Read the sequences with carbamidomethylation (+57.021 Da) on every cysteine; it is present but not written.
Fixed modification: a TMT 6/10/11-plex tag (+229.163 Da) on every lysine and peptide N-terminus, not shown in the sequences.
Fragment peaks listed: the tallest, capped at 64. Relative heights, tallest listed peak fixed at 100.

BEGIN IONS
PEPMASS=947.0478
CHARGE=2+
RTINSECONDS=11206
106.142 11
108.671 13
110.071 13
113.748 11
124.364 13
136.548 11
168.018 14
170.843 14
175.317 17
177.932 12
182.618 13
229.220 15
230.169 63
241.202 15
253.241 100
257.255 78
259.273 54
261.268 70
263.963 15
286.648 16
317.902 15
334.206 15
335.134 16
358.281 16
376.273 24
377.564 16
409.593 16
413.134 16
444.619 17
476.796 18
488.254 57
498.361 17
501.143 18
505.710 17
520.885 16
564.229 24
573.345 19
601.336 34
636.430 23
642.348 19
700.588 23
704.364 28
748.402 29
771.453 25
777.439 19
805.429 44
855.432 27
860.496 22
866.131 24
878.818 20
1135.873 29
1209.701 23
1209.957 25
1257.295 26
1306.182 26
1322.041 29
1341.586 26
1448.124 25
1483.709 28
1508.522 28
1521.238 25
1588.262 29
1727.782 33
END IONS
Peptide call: EEIFGPVQQIFK
P(correct): 90%
Chemical formula: C84[13C]8H143N17[15N]2O23 | Precursor mass error: -0.1 ppm | Order taken from the database: E1-E2, P6-Q9, I10-F11
Fragment matches:
376.273: y1+
636.430: y3+
573.345: y8++
488.254: b2+
601.336: b3+
748.402: b4+
805.429: b5+
230.169: cleaved tag

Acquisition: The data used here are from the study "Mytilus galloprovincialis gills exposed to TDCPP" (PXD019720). The sample was prepared from Mytilus galloprovincialis. Conditions of this sample: run type: fraction series; material: gills; mixed conditions: control, solvent control (acetone) and TDCPP 10 µg/L at 7 and 28 days; extract: high pH reversed-phase peptide fraction; fraction: fraction 6. Proteins were digested with trypsin. Acquisition was done on LTQ Orbitrap Elite.